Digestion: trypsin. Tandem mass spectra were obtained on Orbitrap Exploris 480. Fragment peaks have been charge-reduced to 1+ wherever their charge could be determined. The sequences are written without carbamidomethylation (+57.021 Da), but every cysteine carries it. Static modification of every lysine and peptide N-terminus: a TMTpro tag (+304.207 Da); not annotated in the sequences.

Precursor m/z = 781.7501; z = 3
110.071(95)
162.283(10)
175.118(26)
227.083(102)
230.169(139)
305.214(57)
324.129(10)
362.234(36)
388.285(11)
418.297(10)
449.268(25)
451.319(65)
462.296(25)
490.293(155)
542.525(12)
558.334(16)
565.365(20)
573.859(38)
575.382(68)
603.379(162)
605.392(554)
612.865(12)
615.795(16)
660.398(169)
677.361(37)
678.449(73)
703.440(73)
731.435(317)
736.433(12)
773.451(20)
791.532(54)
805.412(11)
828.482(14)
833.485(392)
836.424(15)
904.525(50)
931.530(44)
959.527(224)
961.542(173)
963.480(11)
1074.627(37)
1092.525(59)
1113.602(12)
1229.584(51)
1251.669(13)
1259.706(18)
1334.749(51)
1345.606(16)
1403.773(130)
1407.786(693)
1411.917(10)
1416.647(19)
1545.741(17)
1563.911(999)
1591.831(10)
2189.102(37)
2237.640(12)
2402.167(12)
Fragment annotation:
175.118 y1 +R
963.480 y9
1092.525 y10 +E
1229.584 y11 +H
418.297 b1 +I
565.365 b2 +F
678.449 b3 +I
791.532 b4 +L
110.071 imm H
305.214 cleaved tag
Suggested sequence: IFILHADHEQNASTSTVR, 90%
Molecular formula: C96[13C]7H164N28[15N]2O32
Theoretical neutral mass: 2342.2303 Da
Error: -0.8 ppm
Intensity explained: 8%
Bonds covered: 8 of 17
Neutral mass: 2342.228 Da
Order taken from the database: H5-D7, Q10-V17